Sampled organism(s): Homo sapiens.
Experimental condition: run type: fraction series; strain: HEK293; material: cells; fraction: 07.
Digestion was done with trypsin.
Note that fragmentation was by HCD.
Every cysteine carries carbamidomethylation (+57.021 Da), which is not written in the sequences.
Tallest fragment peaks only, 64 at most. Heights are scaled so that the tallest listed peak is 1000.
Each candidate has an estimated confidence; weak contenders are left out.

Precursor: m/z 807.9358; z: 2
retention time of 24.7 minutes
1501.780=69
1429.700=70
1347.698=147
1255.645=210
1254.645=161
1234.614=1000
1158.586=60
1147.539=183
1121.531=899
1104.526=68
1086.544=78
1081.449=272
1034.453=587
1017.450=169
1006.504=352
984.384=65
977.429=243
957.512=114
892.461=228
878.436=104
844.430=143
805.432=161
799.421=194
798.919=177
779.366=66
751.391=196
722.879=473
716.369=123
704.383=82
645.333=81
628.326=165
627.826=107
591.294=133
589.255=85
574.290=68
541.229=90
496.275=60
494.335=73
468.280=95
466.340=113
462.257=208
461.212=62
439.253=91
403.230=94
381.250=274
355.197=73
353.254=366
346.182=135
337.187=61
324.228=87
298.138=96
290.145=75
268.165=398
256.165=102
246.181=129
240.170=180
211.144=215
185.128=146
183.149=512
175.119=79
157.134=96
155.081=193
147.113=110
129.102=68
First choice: IGPILDNSTLQ(+0.98)SEVK
Estimated probability: 99%
Monoisotopic mass: 1613.8512 Da
Mass error: +3.6 ppm
Source protein: Serine/threonine-protein phosphatase 2A 65 kDa regulatory subunit A alpha isoform (PPP2R1A, P30153)
Location: 547-561
Species: Homo sapiens
Neutral mass: 1613.857 Da
Order not fixed by the main ion series: S12-E13
Ions assigned: 1234.614: y(11); 1121.531: y(10); 183.149: int PI-CO; 722.879: y(13)^2+; 268.165: b(3); 353.254: a(4); 1006.504: y(9); 381.250: b(4); 892.461: y(8); 211.144: int PI; 462.257: y(4); 751.391: y(14)^2+; 799.421: parent-NH3^2+; 155.081: int GP; 240.170: a(3); 805.432: y(7); 1347.698: y(12); 591.294: y(5); 246.181: y(2); 466.340: a(5); 147.113: y(1); 439.253: int PILD; 324.228: int PIL; 704.383: y(6); 494.335: b(5); 1501.780: y(14); 129.102: y(1)-H2O